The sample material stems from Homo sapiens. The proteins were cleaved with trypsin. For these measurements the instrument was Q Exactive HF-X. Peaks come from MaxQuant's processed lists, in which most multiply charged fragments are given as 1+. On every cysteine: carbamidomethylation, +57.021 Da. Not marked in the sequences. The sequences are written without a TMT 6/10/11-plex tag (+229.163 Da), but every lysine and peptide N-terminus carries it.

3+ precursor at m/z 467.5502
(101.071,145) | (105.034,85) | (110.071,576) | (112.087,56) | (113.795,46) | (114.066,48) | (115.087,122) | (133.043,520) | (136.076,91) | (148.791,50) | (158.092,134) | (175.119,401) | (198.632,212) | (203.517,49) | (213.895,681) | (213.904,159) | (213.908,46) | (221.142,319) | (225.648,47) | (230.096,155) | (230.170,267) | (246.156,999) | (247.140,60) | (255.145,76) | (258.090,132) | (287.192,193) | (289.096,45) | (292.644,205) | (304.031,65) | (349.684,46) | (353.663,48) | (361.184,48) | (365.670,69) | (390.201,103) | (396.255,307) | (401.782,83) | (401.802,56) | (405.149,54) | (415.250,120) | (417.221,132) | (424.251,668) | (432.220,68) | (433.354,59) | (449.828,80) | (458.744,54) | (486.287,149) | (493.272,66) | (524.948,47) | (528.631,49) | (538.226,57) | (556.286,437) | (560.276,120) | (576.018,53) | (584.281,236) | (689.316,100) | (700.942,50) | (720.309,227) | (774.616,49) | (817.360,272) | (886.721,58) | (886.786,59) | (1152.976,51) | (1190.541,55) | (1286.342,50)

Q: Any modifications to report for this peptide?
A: No modification to report.

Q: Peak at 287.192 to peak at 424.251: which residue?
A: The gap amounts to 137.059; the matching residue is histidine (H) at residue mass 137.059.

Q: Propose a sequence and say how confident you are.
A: GHCPCQADAR
Certainty: near certain

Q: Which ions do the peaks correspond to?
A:
- Imm-Q, 101.071
- Imm-H, 110.071
- Imm-R-NH3, 112.087
- Imm-C(cam), 133.043
- y1-NH3, 158.092
- y1, 175.119
- internal-CP-CO, 230.096
- intact tag, 230.170
- y2, 246.156
- internal-CP, 258.090
- b1, 287.192
- internal-CQ, 289.096
- b3(2+), 292.644
- y3, 361.184
- a2, 396.255
- b2, 424.251
- y4, 432.220
- a3, 556.286
- y5, 560.276
- b3, 584.281
- y6, 720.309
- y7, 817.360

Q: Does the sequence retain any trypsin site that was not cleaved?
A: There are none.

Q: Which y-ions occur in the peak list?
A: y1, y2, y3, y4, y5, y6 and y7.

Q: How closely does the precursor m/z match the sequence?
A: theoretical_mz=467.5502; error=0.0 ppm.